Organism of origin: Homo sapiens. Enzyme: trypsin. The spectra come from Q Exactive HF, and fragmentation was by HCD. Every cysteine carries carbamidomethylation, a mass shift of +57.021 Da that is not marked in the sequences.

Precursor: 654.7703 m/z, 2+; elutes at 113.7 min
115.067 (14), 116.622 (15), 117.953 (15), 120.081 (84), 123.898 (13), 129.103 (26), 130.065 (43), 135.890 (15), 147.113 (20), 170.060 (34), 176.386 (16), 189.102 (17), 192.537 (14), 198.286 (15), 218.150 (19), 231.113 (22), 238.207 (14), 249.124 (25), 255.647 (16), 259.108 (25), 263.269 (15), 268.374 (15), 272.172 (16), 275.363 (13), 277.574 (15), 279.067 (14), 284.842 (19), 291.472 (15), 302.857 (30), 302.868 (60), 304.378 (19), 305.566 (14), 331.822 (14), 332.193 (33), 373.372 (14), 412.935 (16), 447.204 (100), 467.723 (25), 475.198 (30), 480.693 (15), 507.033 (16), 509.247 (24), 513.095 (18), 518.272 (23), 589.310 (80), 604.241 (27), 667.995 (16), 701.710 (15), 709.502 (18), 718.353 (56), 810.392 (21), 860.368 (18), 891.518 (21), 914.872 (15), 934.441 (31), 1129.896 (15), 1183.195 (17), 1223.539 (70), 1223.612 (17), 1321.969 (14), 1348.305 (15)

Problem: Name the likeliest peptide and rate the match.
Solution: EFS(+79.97)FEAWNAK
Assignment confidence: firm

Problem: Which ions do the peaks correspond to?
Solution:
120.081	immonium F
129.103	y1-H2O+
147.113	y1+
218.150	y2+
249.124	a2+
259.108	b2-H2O+
332.193	y3+
467.723	y8-H3PO4++
518.272	y4+
589.310	y5+
718.353	y6+
934.441	y8-H3PO4+